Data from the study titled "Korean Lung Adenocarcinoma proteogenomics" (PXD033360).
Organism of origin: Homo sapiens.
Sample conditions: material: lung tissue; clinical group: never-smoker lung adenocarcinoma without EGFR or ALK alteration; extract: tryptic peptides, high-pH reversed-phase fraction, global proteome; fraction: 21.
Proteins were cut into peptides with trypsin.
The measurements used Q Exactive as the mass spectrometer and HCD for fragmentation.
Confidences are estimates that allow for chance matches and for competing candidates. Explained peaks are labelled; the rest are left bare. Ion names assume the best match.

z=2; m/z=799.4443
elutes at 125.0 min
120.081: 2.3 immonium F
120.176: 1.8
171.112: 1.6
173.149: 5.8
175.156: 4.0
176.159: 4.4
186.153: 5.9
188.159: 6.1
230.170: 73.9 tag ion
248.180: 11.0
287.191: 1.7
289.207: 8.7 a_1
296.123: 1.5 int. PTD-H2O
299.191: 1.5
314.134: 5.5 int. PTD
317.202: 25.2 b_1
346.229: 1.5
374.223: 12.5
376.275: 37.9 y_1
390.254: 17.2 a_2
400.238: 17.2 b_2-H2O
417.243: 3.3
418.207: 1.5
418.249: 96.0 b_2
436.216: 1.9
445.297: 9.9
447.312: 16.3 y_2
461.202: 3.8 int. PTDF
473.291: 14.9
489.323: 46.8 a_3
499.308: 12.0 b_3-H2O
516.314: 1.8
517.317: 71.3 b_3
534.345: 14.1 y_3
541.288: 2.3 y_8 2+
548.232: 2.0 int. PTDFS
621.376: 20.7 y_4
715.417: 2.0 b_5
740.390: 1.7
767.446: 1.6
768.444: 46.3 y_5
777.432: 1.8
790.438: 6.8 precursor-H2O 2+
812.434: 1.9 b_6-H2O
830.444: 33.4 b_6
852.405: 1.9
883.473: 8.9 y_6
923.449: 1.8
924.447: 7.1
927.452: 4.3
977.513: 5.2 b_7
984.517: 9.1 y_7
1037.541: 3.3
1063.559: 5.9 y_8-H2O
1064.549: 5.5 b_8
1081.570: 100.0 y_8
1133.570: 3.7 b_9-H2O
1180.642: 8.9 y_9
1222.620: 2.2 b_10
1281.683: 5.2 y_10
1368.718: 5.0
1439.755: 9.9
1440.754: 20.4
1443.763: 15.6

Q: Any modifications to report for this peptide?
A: Modified: yes (a TMT 6/10/11-plex tag on the N-terminus and a TMT 6/10/11-plex tag on K11).

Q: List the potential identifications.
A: (tmt)-STVPTDFSSAK(tmt) (prob. 99%)

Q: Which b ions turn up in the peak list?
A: b1, b2, b3, b5, b6, b7, b8 and b10.

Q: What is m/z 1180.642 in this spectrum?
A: The ion observed at m/z 1180.642 is y_9. It represents the last 9 residues (VPTDFSSAK), charge 1+.

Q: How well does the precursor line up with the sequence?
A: Calculated m/z: 799.4455; error: -1.5 ppm.

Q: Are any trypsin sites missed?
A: Missed sites: 0.